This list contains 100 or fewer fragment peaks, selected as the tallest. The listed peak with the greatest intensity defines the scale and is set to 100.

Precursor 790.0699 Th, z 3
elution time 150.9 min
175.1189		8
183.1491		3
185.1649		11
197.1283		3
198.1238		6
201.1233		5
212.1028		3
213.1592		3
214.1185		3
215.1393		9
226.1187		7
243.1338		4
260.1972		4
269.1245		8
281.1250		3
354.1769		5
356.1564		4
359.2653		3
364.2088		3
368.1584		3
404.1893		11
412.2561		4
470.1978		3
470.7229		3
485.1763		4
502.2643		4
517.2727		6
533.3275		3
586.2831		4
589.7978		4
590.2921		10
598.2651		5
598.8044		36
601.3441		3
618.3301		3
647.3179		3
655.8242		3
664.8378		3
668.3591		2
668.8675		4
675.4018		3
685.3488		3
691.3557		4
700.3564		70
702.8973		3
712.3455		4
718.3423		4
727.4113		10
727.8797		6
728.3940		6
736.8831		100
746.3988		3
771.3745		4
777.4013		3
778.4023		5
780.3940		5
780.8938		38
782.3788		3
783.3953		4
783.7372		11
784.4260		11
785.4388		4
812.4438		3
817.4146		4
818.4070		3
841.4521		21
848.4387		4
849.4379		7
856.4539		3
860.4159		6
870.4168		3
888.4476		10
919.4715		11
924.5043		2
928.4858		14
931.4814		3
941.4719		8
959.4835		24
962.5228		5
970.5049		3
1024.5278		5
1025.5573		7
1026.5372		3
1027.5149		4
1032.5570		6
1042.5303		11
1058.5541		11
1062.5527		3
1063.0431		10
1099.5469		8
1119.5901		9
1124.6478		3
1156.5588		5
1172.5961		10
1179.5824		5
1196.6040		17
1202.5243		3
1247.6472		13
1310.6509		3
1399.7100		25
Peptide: VPYIQTDAAVNPGNSGGPLINDR (prob. 99%)
PTMs: none | Elemental formula: C102H162N30O35 | Monoisotopic mass: 2367.1819 Da | Precursor error: +2.5 ppm | Bonds covered: 15 of 22 | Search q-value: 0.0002 | Observed mass: 2367.188 Da | Stretches of unproven order: V1-P2, Y3-D7, P18-L19, N21-D22
Explained peaks:
175.1189	y1
404.1893	y3
517.2727	y4
727.4113	y6
364.2088	y6 2+
784.4260	y7
841.4521	y8
928.4858	y9
1042.5303	y10
1099.5469	y11
1196.6040	y12
598.8044	y12 2+
1310.6509	y13
655.8242	y13 2+
197.1283	b2
817.4146	b7
888.4476	b8
959.4835	b9
1058.5541	b10
1172.5961	b11
1024.5278	y10-H2O
1179.5824	y12-NH3
589.7978	y12-H2O 2+
590.2921	y12-NH3 2+
647.3179	y13-NH3 2+
941.4719	b9-H2O
212.1028	int. GGP
269.1245	int. NPG
356.1564	int. PGNS
470.1978	int. PGNSGG
502.2643	int. PYIQ
718.3423	int. PYIQTD

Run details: Enzyme: trypsin. MS/MS on Q Exactive, fragmentation by HCD.